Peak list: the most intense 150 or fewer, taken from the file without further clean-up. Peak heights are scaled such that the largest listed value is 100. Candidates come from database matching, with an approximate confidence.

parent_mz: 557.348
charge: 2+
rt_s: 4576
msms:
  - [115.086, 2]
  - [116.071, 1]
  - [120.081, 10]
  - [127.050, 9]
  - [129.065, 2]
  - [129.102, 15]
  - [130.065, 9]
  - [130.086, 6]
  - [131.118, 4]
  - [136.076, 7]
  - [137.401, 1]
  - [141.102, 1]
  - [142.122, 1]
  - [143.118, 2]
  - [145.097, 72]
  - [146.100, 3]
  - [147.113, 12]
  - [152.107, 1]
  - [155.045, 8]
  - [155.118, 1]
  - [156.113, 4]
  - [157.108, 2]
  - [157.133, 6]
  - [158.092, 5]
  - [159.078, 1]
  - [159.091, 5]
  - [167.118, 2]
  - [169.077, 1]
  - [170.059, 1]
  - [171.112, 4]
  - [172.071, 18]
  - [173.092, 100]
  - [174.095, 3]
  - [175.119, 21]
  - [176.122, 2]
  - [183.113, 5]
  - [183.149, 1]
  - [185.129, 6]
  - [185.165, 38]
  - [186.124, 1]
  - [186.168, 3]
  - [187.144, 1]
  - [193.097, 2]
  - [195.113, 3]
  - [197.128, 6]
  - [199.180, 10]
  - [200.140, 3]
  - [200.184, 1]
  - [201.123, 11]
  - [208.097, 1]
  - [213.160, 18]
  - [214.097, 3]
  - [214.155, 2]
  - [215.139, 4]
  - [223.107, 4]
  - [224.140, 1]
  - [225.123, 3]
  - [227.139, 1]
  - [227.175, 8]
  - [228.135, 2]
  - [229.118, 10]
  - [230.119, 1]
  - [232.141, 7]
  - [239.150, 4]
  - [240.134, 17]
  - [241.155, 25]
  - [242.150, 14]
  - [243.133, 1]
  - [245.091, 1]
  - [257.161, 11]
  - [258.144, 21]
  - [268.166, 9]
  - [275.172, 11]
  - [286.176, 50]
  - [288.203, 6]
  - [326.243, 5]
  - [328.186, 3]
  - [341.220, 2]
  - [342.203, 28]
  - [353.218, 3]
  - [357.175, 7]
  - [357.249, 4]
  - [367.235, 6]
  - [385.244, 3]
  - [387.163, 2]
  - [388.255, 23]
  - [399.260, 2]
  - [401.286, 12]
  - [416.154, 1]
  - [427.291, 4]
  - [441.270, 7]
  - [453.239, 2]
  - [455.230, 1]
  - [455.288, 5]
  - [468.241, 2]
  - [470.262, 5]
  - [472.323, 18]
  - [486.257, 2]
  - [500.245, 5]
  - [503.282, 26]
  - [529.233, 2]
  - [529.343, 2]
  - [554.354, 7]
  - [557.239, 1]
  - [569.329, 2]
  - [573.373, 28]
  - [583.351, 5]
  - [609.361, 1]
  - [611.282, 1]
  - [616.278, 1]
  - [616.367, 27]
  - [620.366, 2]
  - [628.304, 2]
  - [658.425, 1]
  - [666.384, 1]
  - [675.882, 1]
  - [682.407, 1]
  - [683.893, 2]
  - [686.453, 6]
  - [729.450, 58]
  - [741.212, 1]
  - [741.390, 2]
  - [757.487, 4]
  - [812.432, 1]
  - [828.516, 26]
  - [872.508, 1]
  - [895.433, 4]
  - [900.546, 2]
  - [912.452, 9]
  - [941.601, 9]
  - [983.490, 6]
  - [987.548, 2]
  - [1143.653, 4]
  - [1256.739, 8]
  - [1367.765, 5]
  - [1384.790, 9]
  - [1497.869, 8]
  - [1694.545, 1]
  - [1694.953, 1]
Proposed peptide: TALVLIDLQK
How sure: firm
Modifications: none | Chemical formula: C51H92N12O15 | Cleavages seen: 8 of 9 | Protein: Isochorismatase family protein (BG04_1593, A0A0B6AIB8) | Observed mass: 1112.681 Da | Residues the ladder does not order: T1-A2
Ions assigned: 147.11: y1; 275.17: y2; 388.26: y3; 503.28: y4; 616.37: y5; 729.45: y6; 828.52: y7; 941.60: y8; 173.09: b2; 286.18: b3; 385.24: b4; 129.10: y1-H2O; 130.09: y1-NH3; 257.16: y2-H2O; 258.14: y2-NH3; 486.26: y4-NH3; 268.17: b3-H2O; 367.24: b4-H2O; 145.10: a2; 357.25: a4; 157.13: int AL-CO; 185.13: int AL; 185.17: int LV-CO; 199.18: int LI-CO; 201.12: int ID-CO; 213.16: int LV; 214.16: int LQ-CO; 227.18: int LI; 229.12: int ID; 242.15: int LQ; 326.24: int LVL; 342.20: int LID; 357.18: int DLQ; 441.27: int VLID; 455.29: int LIDL; 470.26: int IDLQ; 146.10: a2 M+1; 174.10: b2 M+1; 186.17: int LV-CO M+1; 200.18: int LI-CO M+1; 230.12: int ID M+1
Probable second peptide in the scan: GNLQIRDDALTAIIR/3 at m/z 556.98, with 172.07: b2; 175.12: y1; 288.20: y2; 401.29: y3; 472.32: y4; 573.37: y5; 686.45: y6; 757.49: y7; 912.45: b8; 983.49: b9; 987.55: y9; 1143.65: y10; 1256.74: y11; 1384.79: y12; 1497.87: y13

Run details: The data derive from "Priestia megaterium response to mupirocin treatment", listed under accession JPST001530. Taxon: Priestia megaterium NBRC 15308 = ATCC 14581. Experimental condition: strain: NBRC 15308 (ATCC 14581). Proteins were subjected to digestion with trypsin. The mass spectrometer was Q Exactive.